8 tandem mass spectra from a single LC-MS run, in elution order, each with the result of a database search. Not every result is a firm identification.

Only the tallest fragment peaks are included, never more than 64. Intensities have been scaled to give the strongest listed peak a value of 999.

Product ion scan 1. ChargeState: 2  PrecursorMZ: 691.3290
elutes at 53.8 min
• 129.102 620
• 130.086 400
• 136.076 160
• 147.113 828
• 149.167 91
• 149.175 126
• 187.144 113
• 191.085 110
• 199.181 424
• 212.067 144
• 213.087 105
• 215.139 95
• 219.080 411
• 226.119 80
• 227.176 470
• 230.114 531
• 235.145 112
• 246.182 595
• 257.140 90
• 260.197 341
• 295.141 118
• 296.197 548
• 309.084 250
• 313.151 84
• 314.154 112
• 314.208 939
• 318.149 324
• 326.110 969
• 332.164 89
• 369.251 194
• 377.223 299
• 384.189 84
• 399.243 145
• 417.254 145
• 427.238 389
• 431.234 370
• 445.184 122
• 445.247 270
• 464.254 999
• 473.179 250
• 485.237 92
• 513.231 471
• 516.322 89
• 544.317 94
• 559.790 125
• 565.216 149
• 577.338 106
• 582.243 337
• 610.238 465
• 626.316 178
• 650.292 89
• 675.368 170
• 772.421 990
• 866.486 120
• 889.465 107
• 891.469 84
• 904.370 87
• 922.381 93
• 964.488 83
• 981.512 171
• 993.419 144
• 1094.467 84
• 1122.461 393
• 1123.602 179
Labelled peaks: 147.113 (y1+); 260.197 (y2+); 675.368 (y7+); 772.421 (y8+); 212.067 (b2+); 326.110 (b3+); 473.179 (b4+); 610.238 (b5+); 922.381 (b9+); 993.419 (b10+); 1122.461 (b11+); 129.102 (y1-H2O+); 130.086 (y1-NH3+); 891.469 (y9-H2O+); 309.084 (b3-NH3+); 904.370 (b9-H2O+); 445.184 (a4+); 582.243 (a5+); 1094.467 (a11+); 226.119 (PGA internal); 230.114 (ASA internal); 313.151 (PGAS internal); 384.189 (PGASA internal); 513.231 (PGASAE internal)
Likeliest peptide: D[-18.0106]NNFHPGASAEIK [strong, 90%]

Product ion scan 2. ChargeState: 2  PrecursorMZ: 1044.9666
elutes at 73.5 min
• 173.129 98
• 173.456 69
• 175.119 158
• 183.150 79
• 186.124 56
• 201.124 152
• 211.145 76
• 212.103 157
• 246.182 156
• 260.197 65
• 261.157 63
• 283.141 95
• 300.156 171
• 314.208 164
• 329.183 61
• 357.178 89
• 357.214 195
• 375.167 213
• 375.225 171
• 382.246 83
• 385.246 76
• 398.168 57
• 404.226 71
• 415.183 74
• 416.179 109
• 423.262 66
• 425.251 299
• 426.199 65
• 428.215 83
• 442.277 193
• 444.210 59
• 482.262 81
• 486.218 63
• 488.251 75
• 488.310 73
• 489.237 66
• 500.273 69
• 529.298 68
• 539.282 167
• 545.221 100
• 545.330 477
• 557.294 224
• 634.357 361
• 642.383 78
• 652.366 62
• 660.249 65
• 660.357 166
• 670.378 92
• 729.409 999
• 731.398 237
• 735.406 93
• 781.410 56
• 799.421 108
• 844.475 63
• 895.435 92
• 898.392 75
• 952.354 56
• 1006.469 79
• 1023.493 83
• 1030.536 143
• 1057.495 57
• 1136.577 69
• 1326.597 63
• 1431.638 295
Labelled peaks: 260.197 (y2+); 423.262 (y3+); 634.357 (y5+); 735.406 (y6+); 895.435 (y7+); 1023.493 (y8+); 1136.577 (y9+); 416.179 (b4+); 545.221 (b5+); 660.249 (b6+); 952.354 (b8+); 1006.469 (y8-NH3+); 283.141 (b3-H2O+); 398.168 (b4-H2O+)
Likeliest peptide: N[+0.9840]GKDEDEYIQC[+57.0215]TPNYLK with an M+1 precursor [strong, 90%]

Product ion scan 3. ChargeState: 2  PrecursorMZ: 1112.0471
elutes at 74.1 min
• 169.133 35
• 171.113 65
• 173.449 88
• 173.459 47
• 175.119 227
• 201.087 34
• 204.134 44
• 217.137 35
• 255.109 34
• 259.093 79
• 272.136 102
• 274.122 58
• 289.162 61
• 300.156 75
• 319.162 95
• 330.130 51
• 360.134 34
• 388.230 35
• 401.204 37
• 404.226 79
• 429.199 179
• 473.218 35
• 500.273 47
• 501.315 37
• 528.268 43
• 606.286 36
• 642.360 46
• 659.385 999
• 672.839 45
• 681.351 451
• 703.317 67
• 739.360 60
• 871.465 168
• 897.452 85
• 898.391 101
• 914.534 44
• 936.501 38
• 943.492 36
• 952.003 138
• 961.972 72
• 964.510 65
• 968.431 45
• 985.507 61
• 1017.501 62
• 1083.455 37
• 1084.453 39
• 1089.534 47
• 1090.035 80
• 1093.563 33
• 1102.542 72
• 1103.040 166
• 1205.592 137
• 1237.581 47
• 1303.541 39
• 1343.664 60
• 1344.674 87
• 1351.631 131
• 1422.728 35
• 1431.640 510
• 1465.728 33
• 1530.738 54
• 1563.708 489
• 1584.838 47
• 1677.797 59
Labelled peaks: 175.119 (y1+); 289.162 (y2+); 388.230 (y3+); 501.315 (y4+); 659.385 (y6+); 871.465 (y8+); 985.507 (y9+); 1205.592 (y11+); 681.351 (y12++); 897.452 (y16++); 961.972 (y17++); 171.113 (b2+); 300.156 (b3+); 429.199 (b4+); 528.268 (b5+); 1017.501 (b9+); 1237.581 (b11+); 1351.631 (b12+); 1563.708 (b14+); 272.136 (y2-NH3+); 642.360 (y6-NH3+); 1344.674 (y12-NH3+); 672.839 (y12-NH3++); 1530.738 (y14-NH3+); 1677.797 (y15-NH3+); 401.204 (a4+); 500.273 (a5+); 1102.542 (precursor-H2O++); 1103.040 (precursor-NH3++); 201.087 (AE internal); 259.093 (EE internal); 330.130 (AEE internal)
Likeliest peptide: VAEEVFADRGYNPDGTLVNR with an M+1 precursor [very strong, 99%]

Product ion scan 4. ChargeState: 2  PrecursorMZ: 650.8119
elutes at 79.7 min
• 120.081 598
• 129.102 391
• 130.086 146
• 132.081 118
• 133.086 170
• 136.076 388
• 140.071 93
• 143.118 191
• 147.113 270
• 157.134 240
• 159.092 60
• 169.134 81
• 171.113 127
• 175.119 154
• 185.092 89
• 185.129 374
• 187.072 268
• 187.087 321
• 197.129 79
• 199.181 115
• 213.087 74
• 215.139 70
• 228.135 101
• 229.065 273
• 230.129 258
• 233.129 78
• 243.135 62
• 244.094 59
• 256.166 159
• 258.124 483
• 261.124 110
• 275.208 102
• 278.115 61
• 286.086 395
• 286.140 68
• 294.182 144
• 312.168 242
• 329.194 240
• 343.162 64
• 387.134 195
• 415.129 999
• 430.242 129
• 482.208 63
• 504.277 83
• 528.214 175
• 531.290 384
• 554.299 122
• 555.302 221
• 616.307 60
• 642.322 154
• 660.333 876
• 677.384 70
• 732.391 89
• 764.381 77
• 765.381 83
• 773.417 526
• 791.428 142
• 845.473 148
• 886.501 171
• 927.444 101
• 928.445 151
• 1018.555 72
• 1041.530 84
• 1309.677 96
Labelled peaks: 175.119 (y1+); 329.194 (y3+); 430.242 (y4+); 531.290 (y5+); 660.333 (y6+); 773.417 (y7+); 886.501 (y8+); 229.065 (b2+); 286.086 (b3+); 415.129 (b4+); 528.214 (b5+); 312.168 (y3-NH3+); 642.322 (y6-H2O+); 387.134 (a4+)
Likeliest peptide: MN[-17.0265]GELIETTPGR [moderate, 70%]

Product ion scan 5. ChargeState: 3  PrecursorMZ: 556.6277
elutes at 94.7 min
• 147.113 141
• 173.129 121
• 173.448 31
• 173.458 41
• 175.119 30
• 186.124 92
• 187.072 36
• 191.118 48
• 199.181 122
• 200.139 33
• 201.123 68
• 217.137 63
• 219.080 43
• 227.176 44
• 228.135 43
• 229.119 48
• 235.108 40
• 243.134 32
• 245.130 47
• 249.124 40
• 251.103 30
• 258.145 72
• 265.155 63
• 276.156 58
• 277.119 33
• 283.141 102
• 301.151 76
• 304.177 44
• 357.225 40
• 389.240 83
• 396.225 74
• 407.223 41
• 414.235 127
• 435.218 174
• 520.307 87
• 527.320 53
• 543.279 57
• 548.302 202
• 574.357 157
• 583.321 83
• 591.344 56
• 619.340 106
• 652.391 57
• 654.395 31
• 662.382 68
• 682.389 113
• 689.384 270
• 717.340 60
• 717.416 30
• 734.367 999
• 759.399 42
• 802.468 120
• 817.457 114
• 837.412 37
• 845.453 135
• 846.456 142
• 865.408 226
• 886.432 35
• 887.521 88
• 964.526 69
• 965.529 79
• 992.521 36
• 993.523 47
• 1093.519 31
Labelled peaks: 147.113 (y1+); 276.156 (y2+); 389.240 (y3+); 574.357 (y5+); 689.384 (y6+); 802.468 (y7+); 304.177 (b2+); 435.218 (b3+); 548.302 (b4+); 619.340 (b5+); 734.367 (b6+); 865.408 (b7+); 1093.519 (b9+); 258.145 (y2-H2O+); 717.340 (b6-NH3+); 407.223 (a3+); 520.307 (a4+); 591.344 (a5+); 837.412 (a7+); 186.124 (GK internal); 187.072 (AD internal); 201.123 (LD-CO internal); 217.137 (MI-CO internal); 229.119 (LD internal); 243.134 (IE internal); 245.130 (MI internal); 301.151 (DGK internal); 414.235 (LDGK internal)
Likeliest peptide: RFMIADMLDGKIEK with an M+1 precursor [very strong, 99%]

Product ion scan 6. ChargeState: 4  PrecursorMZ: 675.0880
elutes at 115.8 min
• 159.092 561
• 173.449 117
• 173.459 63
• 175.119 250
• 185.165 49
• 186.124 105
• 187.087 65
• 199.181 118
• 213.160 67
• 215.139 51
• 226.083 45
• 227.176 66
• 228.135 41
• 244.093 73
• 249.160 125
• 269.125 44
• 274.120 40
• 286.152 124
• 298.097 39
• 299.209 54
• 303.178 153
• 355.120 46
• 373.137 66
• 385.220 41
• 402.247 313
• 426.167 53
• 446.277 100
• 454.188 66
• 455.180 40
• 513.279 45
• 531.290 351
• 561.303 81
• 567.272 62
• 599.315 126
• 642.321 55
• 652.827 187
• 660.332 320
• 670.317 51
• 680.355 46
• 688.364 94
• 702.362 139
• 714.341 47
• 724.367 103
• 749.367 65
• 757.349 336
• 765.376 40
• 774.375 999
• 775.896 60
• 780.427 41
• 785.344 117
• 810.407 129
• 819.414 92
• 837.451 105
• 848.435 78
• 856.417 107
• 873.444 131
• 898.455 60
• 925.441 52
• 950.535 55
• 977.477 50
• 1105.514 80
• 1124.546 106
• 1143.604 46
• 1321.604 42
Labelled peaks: 175.119 (y1+); 303.178 (y2+); 402.247 (y3+); 531.290 (y4+); 660.332 (y5+); 774.375 (y6+); 873.444 (y7+); 299.209 (b3+); 446.277 (b4+); 561.303 (b5+); 724.367 (b6+); 837.451 (b7+); 950.535 (b8+); 652.827 (b11++); 702.362 (b12++); 775.896 (b13++); 819.414 (b14++); 286.152 (y2-NH3+); 385.220 (y3-NH3+); 513.279 (y4-H2O+); 642.321 (y5-H2O+); 757.349 (y6-NH3+); 856.417 (y7-NH3+); 810.407 (b14-H2O++); 186.124 (GK internal); 199.181 (II-CO internal); 226.083 (NE-H2O internal); 227.176 (II internal); 228.135 (VQ internal); 244.093 (NE internal); 274.120 (IC[+57.0215] internal); 298.097 (C[+57.0215]H internal); 355.120 (C[+57.0215]HG internal); 373.137 (NEE internal); 426.167 (FDY internal); 454.188 (C[+57.0215]HGV internal); 159.092 (imm. W)
Likeliest peptide: LGKFDYIIC[+57.0215]HGVFSWVNEEVQR with an M+1 precursor [very strong, 99%]

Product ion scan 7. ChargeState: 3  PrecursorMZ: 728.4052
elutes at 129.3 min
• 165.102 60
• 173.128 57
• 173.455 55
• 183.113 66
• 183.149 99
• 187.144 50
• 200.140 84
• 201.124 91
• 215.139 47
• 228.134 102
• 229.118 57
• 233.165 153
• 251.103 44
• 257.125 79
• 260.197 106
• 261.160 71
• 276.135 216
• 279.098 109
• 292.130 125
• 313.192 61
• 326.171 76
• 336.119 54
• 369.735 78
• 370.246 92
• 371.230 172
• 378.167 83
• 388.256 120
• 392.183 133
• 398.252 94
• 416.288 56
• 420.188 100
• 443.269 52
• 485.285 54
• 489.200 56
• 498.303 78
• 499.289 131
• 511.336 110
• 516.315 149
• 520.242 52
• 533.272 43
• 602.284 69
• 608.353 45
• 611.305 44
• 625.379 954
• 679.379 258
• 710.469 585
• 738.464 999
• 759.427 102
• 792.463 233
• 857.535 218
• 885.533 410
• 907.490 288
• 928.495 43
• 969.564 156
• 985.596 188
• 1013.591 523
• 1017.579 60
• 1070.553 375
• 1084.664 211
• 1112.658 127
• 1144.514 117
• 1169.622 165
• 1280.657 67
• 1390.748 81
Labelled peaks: 260.197 (y2+); 388.256 (y3+); 516.315 (y4+); 679.379 (y5+); 792.463 (y6+); 907.490 (y7+); 1070.553 (y8+); 1169.622 (y9+); 398.252 (b3+); 511.336 (b4+); 625.379 (b5+); 313.192 (b5++); 738.464 (b6+); 369.735 (b6++); 885.533 (b7+); 443.269 (b7++); 1013.591 (b8+); 1112.658 (b9+); 1390.748 (b11+); 370.246 (y3-H2O+); 371.230 (y3-NH3+); 498.303 (y4-H2O+); 499.289 (y4-NH3+); 1280.657 (y10-NH3+); 608.353 (b5-NH3+); 710.469 (a6+); 857.535 (a7+); 985.596 (a8+); 1084.664 (a9+); 200.140 (LN-CO internal); 201.124 (DL-CO internal); 228.134 (LN internal); 229.118 (DL internal); 233.165 (IF-CO internal); 251.103 (YD-CO internal); 257.125 (QQ internal); 261.160 (IF internal); 276.135 (FQ internal); 279.098 (YD internal); 292.130 (YQ internal); 378.167 (VYD internal); 392.183 (YDL internal); 420.188 (YQQ internal); 520.242 (DLYQ internal); 533.272 (LYQQ internal)
Likeliest peptide: RQLLNIFQVYDLYQQLK with an M+1 precursor [very strong, 99%]

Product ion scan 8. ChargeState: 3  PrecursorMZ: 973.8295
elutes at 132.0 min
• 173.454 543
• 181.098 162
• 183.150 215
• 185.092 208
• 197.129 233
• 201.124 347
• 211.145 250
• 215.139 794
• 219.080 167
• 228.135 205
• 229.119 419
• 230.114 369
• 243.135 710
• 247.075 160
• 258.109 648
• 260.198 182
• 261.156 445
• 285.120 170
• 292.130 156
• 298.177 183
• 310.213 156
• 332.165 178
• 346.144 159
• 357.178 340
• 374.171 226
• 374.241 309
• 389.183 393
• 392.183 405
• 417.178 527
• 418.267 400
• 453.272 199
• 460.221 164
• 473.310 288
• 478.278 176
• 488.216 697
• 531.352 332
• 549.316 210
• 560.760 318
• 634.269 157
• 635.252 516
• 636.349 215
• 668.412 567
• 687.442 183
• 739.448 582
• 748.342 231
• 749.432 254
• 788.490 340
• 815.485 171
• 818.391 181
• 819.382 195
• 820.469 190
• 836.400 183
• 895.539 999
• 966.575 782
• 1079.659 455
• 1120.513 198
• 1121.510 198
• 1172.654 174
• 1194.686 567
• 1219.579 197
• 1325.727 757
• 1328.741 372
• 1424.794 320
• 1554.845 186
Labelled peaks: 260.198 (y2+); 418.267 (y4+); 531.352 (y5+); 668.412 (y6+); 739.448 (y7+); 895.539 (y9+); 966.575 (y10+); 1079.659 (y11+); 1194.686 (y12+); 1325.727 (y13+); 1424.794 (y14+); 230.114 (b2+); 836.400 (b8+); 201.124 (y4-NH3++); 417.178 (b4-NH3+); 488.216 (b5-NH3+); 634.269 (b6-H2O+); 635.252 (b6-NH3+); 748.342 (b7-NH3+); 818.391 (b8-H2O+); 1120.513 (b11-H2O+); 1219.579 (b12-H2O+); 219.080 (AM[+15.9949] internal); 228.135 (VQ internal); 229.119 (EV internal); 247.075 (MD internal); 258.109 (QE internal); 332.165 (AM[+15.9949]L internal); 346.144 (VMD internal); 357.178 (VQE internal); 374.171 (ATNS internal); 1121.510 (b11-H2O+ isotope)
Likeliest peptide: QTGFAM[+15.9949]LATNSVQEVMDLAGVAHLSALK with an M+1 precursor [strong, 85%]

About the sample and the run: Material from Fusobacterium nucleatum subsp. nucleatum ATCC 23726 was analysed. Sample conditions: strain: ATCC 23726; material: cells; genome: NZ_CP028109.1. Enzyme used for proteolysis: trypsin. Tandem mass spectra were obtained on Orbitrap Fusion by means of HCD fragmentation.